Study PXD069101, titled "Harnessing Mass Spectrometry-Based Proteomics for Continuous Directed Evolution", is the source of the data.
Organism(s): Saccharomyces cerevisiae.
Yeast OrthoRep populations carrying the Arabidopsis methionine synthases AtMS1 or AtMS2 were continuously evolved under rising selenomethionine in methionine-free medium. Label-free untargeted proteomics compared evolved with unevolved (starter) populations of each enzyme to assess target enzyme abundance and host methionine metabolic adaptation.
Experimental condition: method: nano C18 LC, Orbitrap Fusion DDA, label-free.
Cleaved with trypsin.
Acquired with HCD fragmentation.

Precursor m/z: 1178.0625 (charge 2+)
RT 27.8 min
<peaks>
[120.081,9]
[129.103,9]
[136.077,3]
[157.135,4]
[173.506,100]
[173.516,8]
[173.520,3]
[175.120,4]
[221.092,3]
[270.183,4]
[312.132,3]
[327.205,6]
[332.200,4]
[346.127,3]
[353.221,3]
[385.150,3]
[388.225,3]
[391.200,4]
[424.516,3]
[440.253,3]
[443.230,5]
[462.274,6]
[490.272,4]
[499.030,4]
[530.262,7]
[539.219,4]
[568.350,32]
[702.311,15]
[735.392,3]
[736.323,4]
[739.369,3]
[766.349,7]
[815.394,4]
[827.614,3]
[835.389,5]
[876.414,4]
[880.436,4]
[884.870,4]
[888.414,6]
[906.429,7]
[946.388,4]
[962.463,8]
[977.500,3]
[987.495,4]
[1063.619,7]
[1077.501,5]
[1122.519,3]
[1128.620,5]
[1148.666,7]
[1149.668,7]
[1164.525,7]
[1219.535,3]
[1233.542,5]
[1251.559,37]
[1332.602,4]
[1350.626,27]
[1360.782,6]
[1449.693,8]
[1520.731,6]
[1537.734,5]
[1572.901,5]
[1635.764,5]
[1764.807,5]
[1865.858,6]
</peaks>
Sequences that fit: {"GVLGYTEDAVVSSDFLGDSHSSI": 0.99}
Mods: none | Elemental formula: C102H155N25O39 | Calculated monoisotopic mass: 2354.0914 Da | Backbone bonds with an ion: 16 of 22 | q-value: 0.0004 | Species: Saccharomyces cerevisiae | Specificity: one end was not made by the enzyme
Labelled peaks:
<peaks>
[120.081,9] imm(F)
[129.103,9] a2
[136.077,3] imm(Y)
[157.135,4] n/a
[173.506,100] n/a
[173.516,8] n/a
[173.520,3] n/a
[175.120,4] n/a
[221.092,3] internal GY
[270.183,4] b3
[312.132,3] internal SHS
[327.205,6] b4
[332.200,4] n/a
[346.127,3] internal TED
[353.221,3] n/a
[385.150,3] n/a
[388.225,3] n/a
[391.200,4] n/a
[424.516,3] n/a
[440.253,3] n/a
[443.230,5] y4
[462.274,6] a5
[490.272,4] b5
[499.030,4] n/a
[530.262,7] y5
[539.219,4] n/a
[568.350,32] n/a
[702.311,15] y7
[735.392,3] n/a
[736.323,4] n/a
[739.369,3] n/a
[766.349,7] n/a
[815.394,4] y8
[827.614,3] n/a
[835.389,5] b8
[876.414,4] n/a
[880.436,4] n/a
[884.870,4] n/a
[888.414,6] b9-H2O
[906.429,7] b9
[946.388,4] n/a
[962.463,8] y9
[977.500,3] n/a
[987.495,4] b10-H2O
[1063.619,7] n/a
[1077.501,5] y10
[1122.519,3] n/a
[1128.620,5] n/a
[1148.666,7] n/a
[1149.668,7] n/a
[1164.525,7] y11
[1219.535,3] n/a
[1233.542,5] y12-H2O
[1251.559,37] y12
[1332.602,4] n/a
[1350.626,27] y13
[1360.782,6] n/a
[1449.693,8] y14
[1520.731,6] y15
[1537.734,5] n/a
[1572.901,5] n/a
[1635.764,5] y16
[1764.807,5] y17
[1865.858,6] y18
</peaks>